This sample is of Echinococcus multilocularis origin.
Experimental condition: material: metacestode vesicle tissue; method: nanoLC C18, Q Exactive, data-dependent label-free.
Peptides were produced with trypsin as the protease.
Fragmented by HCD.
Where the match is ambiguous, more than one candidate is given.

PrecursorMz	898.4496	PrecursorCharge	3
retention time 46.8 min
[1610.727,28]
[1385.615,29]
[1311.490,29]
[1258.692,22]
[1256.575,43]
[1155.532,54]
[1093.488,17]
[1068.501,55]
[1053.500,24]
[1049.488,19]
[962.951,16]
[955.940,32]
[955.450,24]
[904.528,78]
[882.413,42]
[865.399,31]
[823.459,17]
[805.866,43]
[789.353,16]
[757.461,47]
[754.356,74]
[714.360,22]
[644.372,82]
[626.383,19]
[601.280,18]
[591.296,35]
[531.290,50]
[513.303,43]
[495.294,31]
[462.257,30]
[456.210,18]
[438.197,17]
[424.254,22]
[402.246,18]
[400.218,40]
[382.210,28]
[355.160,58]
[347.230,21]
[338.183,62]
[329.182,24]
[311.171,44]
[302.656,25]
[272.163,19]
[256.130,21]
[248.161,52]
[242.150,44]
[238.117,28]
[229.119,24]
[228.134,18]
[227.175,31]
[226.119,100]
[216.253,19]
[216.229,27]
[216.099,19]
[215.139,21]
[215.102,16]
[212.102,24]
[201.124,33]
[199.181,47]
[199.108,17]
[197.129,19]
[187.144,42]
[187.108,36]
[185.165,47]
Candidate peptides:
- GIASAILQSLEPQETSWQYEDVTK (confidence 0.99)
Theoretical neutral mass: 2692.3232 Da; Precursor mass error: +1.4 ppm; Intensity explained: 42%; Backbone bonds with an ion: 16 of 23; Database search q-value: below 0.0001; Order taken from the database: G1-A3, Q8-E11, P12-Q13, T23-K24
Fragment annotation:
m/z 754.356: y6
m/z 355.160: internal EPQ
m/z 1068.501: y8
m/z 1155.532: y9
m/z 248.161: y2
m/z 311.171: b4-18
m/z 242.150: b3
m/z 1256.575: y10
m/z 805.866: y13^2
m/z 513.303: b6
m/z 882.413: y7
m/z 400.218: b5
m/z 591.296: y5
m/z 865.399: y7-17
m/z 495.294: b6-18
m/z 462.257: y4
m/z 1385.615: y11
m/z 382.210: b5-18
m/z 1610.727: y13
m/z 329.182: b4
m/z 347.230: y3
m/z 626.383: b7
m/z 456.210: internal PQET
m/z 823.459: b9-18